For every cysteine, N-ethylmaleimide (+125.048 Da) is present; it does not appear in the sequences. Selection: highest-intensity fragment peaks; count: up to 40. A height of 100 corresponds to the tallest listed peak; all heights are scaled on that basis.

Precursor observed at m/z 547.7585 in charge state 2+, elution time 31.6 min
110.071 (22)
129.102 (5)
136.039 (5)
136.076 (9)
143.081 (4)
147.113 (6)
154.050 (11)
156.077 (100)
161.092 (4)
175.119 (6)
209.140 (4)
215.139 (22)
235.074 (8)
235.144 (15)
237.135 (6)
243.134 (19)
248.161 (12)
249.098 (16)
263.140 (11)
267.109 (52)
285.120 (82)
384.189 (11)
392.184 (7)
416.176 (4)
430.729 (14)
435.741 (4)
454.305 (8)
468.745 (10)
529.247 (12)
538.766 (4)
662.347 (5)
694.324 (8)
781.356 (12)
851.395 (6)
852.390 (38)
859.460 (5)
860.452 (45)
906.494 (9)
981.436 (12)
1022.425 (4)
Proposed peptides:
1. IEASFEENR (0.99)
Molecular formula: C46H71N13O18
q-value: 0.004
Neutral mass: 1093.502 Da
Order not shown by the fragments: F5-N8
Interpreted peaks: 852.390: y7+, 215.139: a2+, 243.134: b2+, 981.436: y8+, 529.247: y4-H2O+, 781.356: y6+, 694.324: y5+, 175.119: y1+, 538.766: parent-H2O++

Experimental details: Species listed for the study: Yarrowia lipolytica and Rhodotorula toruloides. Conditions of this sample: strain: IFO0880; material: cells; method: label-free data-dependent acquisition, Orbitrap Fusion Lumos. Proteins were digested with trypsin. The fragments were produced by HCD.